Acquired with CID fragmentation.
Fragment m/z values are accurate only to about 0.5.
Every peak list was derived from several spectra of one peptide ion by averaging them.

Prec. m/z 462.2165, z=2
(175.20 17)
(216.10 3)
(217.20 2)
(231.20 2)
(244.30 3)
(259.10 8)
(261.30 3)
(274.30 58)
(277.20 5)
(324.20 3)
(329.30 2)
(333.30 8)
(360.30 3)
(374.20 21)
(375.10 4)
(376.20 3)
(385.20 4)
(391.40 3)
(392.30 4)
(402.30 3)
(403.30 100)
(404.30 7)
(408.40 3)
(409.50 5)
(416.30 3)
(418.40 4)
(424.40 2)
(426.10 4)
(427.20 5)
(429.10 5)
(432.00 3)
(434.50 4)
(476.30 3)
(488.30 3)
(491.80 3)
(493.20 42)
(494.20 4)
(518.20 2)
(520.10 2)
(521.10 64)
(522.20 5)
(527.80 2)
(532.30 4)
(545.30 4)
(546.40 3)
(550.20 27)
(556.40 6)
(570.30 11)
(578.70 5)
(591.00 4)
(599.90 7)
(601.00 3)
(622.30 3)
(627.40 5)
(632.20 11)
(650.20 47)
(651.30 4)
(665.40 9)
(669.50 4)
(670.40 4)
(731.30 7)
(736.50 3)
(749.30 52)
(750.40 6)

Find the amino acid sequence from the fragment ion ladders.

Taking the precursor at m/z 462.2165 with its charge of 2+, we get a neutral mass of 922.418 Da.

y series from the C-terminal end, starting value H2O + H+ (19.018):
y1 175.20: +156.18 = R
y2 274.30: +99.10 = V
y3 403.30: +129.00 = E
y4 550.20: +146.90 = F
y5 665.40: +115.20 = D
Subtracting the last y ion from MH+: 258.03 = maybe E + E

The b series is read from the N-terminus and starts from a proton (1.007):
b2 259.10: +258.09 = maybe E + E
b3 374.20: +115.10 = D
b4 521.10: +146.90 = F
b5 650.20: +129.10 = E
b6 749.30: +99.10 = V
Subtract the last b ion from the whole peptide (MH+, less water): 156.12 = R

These singly charged ions give only part of the sequence: [258.09]DFEVR.

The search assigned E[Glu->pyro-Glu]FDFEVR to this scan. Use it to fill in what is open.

- E[Glu->pyro-Glu]F: calculated 258.100, observed 258.09
Its calculated mass is 922.418 Da, and the precursor gives 922.418.

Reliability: secure
Fragment assignments:
y1 175.20
y2 274.30
y3 403.30
y4 550.20
y5 665.40
b2 259.10
b3 374.20
b4 521.10
b5 650.20
b6 749.30
y3-H2O 385.20
y4-H2O 532.30
b5-H2O 632.20
b6-H2O 731.30
a2 231.20
b3 13C 375.10
y3 13C 404.30
b4 13C 522.20
b5 13C 651.30
b6 13C 750.40